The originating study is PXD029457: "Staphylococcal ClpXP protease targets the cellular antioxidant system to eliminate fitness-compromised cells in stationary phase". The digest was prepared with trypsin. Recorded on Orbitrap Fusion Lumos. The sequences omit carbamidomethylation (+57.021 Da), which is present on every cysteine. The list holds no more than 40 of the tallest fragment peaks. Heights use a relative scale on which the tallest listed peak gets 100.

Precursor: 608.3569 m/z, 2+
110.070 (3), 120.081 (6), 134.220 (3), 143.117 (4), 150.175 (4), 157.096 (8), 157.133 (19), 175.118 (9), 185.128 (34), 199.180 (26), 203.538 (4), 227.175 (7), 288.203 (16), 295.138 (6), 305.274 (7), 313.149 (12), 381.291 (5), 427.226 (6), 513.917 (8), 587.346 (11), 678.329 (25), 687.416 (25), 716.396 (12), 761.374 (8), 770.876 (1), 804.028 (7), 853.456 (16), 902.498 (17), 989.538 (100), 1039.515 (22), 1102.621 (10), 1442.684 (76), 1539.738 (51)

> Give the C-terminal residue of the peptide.
The residue is arginine (R).

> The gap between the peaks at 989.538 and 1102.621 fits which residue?
The observed gap, 113.083, agrees with the residue mass of leucine or isoleucine (L/I), 113.084.

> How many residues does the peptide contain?
Peptide length = 11 residues.

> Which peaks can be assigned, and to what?
y9 at 989.538, a2 at 199.180, y6 at 687.416, y8 at 902.498, y2 at 288.203, y10 at 1102.621, y1 at 175.118, b2 at 227.175, int. QANL at 427.226

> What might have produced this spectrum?
ILSSQANLTIR, 99%

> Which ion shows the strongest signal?
At m/z 989.538 the ion is y9, which denotes the last 9 residues (SSQANLTIR), charge 1+.

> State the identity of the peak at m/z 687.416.
The peak at m/z 687.416 is the ion y6, which here means the last 6 residues (ANLTIR), charge 1+.

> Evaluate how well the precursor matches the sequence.
The calculated m/z equals 608.3564; accordingly, the error equals +0.8 ppm.